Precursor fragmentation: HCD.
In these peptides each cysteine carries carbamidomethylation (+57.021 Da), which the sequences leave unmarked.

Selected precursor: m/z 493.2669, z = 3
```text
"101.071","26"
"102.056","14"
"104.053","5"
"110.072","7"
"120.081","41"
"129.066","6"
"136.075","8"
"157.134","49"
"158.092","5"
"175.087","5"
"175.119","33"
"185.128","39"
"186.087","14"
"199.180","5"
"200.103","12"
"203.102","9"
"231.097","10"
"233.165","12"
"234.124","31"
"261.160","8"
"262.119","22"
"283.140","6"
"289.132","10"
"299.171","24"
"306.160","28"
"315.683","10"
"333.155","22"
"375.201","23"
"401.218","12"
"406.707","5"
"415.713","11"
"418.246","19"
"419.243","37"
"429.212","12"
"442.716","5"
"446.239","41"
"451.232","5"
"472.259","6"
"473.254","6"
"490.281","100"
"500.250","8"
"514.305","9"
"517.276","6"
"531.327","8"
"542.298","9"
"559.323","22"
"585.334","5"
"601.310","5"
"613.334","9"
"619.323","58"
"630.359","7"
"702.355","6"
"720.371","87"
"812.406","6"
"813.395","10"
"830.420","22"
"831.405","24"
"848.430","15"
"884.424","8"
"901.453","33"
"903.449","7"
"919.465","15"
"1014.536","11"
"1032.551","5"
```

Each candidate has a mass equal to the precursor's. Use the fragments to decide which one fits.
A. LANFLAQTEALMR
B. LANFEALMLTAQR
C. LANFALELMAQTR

(A)
Series b and y, matched ions: 14 for A, 5 for B and 8 for C.

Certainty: 99%
Annotated peaks:
ion	m/z
immonium Q	101.071
immonium E	102.056
immonium M	104.053
immonium F	120.081
a2	157.134
y1-NH3	158.092
y1	175.119
b2	185.128
int. AN	186.087
int. AQ	200.103
int. TE-CO	203.102
int. TE	231.097
int. FL-CO	233.165
int. NF-CO	234.124
int. FL	261.160
int. NF	262.119
y2-NH3	289.132
b3	299.171
y2	306.160
int. ANF	333.155
int. NFL	375.201
y7-H2O²⁺	415.713
a4	418.246
y3	419.243
b4-NH3	429.212
b4	446.239
y8-H2O²⁺	451.232
y4-NH3	473.254
y4	490.281
a5	531.327
b5-NH3	542.298
b5	559.323
y5-H2O	601.310
b6-NH3	613.334
y5	619.323
b6	630.359
y6-H2O	702.355
y6	720.371
y7-H2O	830.420
y7-NH3	831.405
y7	848.430
y8-H2O	901.453
y8	919.465
y9-H2O	1014.536
y9	1032.551